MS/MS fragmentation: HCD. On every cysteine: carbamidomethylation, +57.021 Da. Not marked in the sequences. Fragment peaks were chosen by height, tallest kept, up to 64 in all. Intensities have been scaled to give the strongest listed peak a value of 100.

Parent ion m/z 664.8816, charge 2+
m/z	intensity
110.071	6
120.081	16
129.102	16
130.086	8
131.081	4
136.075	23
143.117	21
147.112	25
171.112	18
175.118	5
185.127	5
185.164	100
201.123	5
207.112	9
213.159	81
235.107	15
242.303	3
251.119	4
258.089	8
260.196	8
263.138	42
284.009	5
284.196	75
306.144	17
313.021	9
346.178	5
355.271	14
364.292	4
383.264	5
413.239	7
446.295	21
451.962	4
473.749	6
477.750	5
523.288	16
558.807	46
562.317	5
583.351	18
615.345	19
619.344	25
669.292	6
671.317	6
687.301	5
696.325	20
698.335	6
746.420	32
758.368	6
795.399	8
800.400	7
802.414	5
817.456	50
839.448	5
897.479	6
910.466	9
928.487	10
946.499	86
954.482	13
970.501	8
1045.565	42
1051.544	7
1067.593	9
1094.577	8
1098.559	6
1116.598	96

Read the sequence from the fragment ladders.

Precursor m/z = 664.8816, charge = 2+, neutral mass = 1327.749 Da.

y ladder as read from the C-terminus, with water plus a proton (19.018) as the base:
y1 147.112: +128.094 = K
y2 260.196: +113.084 = L/I
y? 446.295: +186.099 = maybe W, or S + V; order not shown
y? 817.456: +371.161 = a stretch that the mass alone does not identify
y? 946.499: +129.043 = E
y? 1045.565: +99.066 = V
y? 1116.598: +71.033 = A
The whole peptide (MH+) lies 212.16 above the last y ion, matching maybe L/I + V; order not shown

The b-ion series, read from the N-terminus, with a start of 1.007 (one proton):
b2 213.159: +212.152 = maybe L/I + V; order not shown
b3 284.196: +71.037 = A
b4 383.264: +99.068 = V
b6 583.351: +200.087 = maybe A + E; order not shown
b7 746.420: +163.069 = Y
b9 970.501: +224.081 = maybe H + S; order not shown
MH+ - H2O - last b ion: 340.24 = a stretch that the mass alone does not identify

From b 583.351, y 817.456 and the neutral mass: 71.04 = A
From b 746.420, y 446.295 and the neutral mass: 137.05 = H
From b 970.501, y 446.295 and the neutral mass: 87.03 = S
From b 970.501, y 260.196 and the neutral mass: 99.07 = V

So far the sequence reads <gap 212.152>AVEAYHSVLK, with masses in place of the unread parts. Each L may be isoleucine.

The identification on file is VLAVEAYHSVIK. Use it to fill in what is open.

VL accounts for the 212.152 gap (calc. 212.152).
The whole peptide comes to 1327.750 Da, against 1327.749 measured.

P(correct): 99%
Annotated peaks:
110.071  imm H
129.102  y1-H2O
130.086  y1-NH3
136.075  imm Y
143.117  AV-CO internal
147.112  y1
171.112  AV internal
185.127  LA internal
185.164  a2
207.112  AY-CO internal
213.159  b2
235.107  AY internal
260.196  y2
284.196  b3
355.271  a4
383.264  b4
413.239  LAVE internal
446.295  y4
473.749  y8 2+
523.288  y9 2+
558.807  y10 2+
583.351  b6
615.345  y11 2+
746.420  b7
817.456  y7
928.487  y8-H2O
946.499  y8
970.501  b9
1045.565  y9
1051.544  b10-H2O
1116.598  y10